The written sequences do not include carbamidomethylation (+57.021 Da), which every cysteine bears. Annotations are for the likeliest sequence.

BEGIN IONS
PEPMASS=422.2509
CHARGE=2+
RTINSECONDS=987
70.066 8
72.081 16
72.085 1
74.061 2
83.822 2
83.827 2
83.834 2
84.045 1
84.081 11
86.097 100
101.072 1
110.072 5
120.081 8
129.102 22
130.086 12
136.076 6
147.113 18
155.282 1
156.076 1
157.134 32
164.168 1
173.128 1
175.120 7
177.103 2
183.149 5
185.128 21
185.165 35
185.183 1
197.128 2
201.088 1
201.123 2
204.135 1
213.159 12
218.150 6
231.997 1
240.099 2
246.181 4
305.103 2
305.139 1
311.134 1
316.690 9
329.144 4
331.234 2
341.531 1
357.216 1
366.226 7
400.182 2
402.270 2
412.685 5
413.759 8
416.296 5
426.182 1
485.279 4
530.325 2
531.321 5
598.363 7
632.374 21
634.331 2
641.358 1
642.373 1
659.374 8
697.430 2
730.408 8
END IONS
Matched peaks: 147.113: y1 | 218.150: y2 | 331.234: y3 | 402.270: y4 | 530.325: y5 | 659.374: y6 | 730.408: y7 | 185.128: b2 | 129.102: y1-H2O | 130.086: y1-NH3 | 201.123: y2-NH3 | 641.358: y6-H2O | 157.134: a2 | 201.088: int(AE) | 311.134: int(AEQ-H2O) | 329.144: int(AEQ) | 400.182: int(AEQA) | 84.045: imm(E-H2O) | 84.081: imm(K-NH3) | 86.097: imm(L/I) | 101.072: imm(Q)
Peptide matches:
1) LAEQAIAK (prob. 0.99)
Modifications: none | Chemical formula: C37H66N10O12 | Calculated mass: 842.4862 Da | Precursor error: +1.3 ppm | Matched intensity: 55% | Backbone bonds with an ion: 7 of 7 | Source protein: Myosin heavy chain, muscle (PSYICH_LOCUS1747, A0A9P0CBR1) | Position in protein: 1909-1916 | Protein's organism: Psylliodes chrysocephalus | Measured neutral mass: 842.487 Da

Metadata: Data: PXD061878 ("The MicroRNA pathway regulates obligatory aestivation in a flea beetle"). This one is from Psylliodes chrysocephalus. Sample conditions: material: whole body, adult females (pool of 4). Peptides were produced with trypsin as the protease. Run on Q Exactive, fragmented with HCD.